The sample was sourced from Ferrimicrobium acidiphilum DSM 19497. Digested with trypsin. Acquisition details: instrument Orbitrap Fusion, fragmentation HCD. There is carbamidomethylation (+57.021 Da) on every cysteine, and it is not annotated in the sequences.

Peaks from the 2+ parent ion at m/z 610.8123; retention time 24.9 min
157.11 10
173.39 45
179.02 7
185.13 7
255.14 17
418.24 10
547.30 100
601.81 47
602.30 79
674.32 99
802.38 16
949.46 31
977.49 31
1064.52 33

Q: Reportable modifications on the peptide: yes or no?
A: No.

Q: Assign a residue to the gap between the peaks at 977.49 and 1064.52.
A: Peak-to-peak difference 87.03; matches serine (S), residue mass 87.03.

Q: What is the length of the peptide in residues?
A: 10 amino acid residues.

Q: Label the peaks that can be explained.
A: 547.30 y4, 977.49 y8, 1064.52 y9, 674.32 b6, 802.38 b7, 949.46 b8, 157.11 y1-18, 255.14 y2-17, 601.81 prec-18^2+, 602.30 prec-17^2+

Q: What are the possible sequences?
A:
* RSPAFDQFPR 99%

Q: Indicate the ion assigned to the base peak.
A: m/z 547.30 is identified as y4, representing the last 4 residues (QFPR), charge 1+.

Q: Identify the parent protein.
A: 1,4-dihydroxy-2-naphthoyl-CoA synthase (menB1, A0A0D8FU93), residues 267 to 276.

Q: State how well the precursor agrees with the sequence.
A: Referenced to the computed m/z of 610.8122, the error is +0.2 ppm.